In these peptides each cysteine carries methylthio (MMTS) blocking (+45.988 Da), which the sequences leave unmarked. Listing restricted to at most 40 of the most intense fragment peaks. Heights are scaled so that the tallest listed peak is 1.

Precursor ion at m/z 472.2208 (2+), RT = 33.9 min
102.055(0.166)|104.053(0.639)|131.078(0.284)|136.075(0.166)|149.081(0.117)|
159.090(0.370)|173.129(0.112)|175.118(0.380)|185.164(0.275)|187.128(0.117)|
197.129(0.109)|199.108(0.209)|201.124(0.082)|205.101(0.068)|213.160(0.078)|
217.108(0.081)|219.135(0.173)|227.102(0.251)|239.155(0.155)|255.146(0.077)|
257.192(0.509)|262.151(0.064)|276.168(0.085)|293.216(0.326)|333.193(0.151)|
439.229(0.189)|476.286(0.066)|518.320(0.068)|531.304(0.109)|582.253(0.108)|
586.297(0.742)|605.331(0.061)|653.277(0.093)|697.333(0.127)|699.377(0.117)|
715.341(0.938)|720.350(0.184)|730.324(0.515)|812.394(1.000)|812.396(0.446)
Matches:
1) MPEFYTR (99%)
Chemical formula: C43H62N10O12S; Calculated mass: 942.4269 Da; Precursor error: +0.1 ppm; Backbone bonds with an ion: 6 of 6; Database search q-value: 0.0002; Source protein: Argininosuccinate synthase (ass1, A0AAD8FU30); Observed mass: 942.427 Da
Explained peaks:
812.394	y6
715.341	y5
586.297	y4
104.053	imm M
175.118	y1
227.102	internal PE
199.108	internal PE-CO
439.229	y3
102.055	imm E
136.075	imm Y
697.333	y5-H2O
276.168	y2

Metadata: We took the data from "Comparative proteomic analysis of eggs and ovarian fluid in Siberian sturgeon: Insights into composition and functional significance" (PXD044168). This sample is of Acipenser baerii origin. Protein digestion was performed with trypsin. Acquired on Orbitrap Exploris 480.